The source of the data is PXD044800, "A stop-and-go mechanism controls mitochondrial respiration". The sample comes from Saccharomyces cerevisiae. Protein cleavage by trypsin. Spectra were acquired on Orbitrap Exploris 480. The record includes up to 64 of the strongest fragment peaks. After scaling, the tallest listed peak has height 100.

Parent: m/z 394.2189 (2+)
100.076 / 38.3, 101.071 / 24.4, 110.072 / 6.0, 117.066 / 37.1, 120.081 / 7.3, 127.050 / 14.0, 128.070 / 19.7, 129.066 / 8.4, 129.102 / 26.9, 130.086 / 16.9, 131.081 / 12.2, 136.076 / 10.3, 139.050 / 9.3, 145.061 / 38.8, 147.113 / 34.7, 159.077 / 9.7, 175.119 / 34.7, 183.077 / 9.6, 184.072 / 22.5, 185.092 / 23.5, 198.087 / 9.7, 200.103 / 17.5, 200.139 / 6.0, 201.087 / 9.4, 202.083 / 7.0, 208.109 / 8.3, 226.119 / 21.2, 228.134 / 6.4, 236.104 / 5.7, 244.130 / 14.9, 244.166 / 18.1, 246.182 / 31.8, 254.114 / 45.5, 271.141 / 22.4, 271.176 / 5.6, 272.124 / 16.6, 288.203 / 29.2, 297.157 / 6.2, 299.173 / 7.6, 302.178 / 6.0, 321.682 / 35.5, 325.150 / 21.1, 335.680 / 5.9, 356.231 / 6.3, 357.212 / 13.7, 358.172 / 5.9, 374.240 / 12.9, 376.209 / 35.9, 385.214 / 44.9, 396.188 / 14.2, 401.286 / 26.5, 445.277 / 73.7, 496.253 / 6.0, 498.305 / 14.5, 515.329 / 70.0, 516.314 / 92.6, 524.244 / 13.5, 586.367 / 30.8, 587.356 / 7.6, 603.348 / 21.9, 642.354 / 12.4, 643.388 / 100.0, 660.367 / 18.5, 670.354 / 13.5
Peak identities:
y1 147.11
y2 246.18
y3 374.24
y4 445.28
y5 516.31
y6 603.35
y6++ 302.18
y7 660.37
b1 128.07
b2 185.09
b3 272.12
y1-H2O 129.10
y1-NH3 130.09
y3-H2O 356.23
y3-NH3 357.21
y7-H2O 642.35
y7-H2O++ 321.68
b3-H2O 254.11
b4-H2O 325.15
b5-H2O 396.19
b6-H2O 524.24
a1 100.08
a3 244.13
parent-H2O++ 385.21
GS-CO internal 117.07
GS-H2O internal 127.05
SA-CO internal 131.08
GS internal 145.06
SA internal 159.08
AQ internal 200.10
QV-CO internal 200.14
QV internal 228.13
AAQ internal 271.14
AQV internal 299.17
SAAQ internal 358.17
Q immonium 101.07
Possible peptides:
#1 (fo)-VGSAAQVK - 90%
Modified residues: formylation on the N-terminus; Calculated monoisotopic mass: 786.4236 Da; Error: -0.4 ppm; Intensity explained: 61%; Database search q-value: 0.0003; From protein: ATP synthase subunit alpha, mitochondrial (ATP1, P07251); Residues: 411-418; Organism: Saccharomyces cerevisiae; Observed mass: 786.423 Da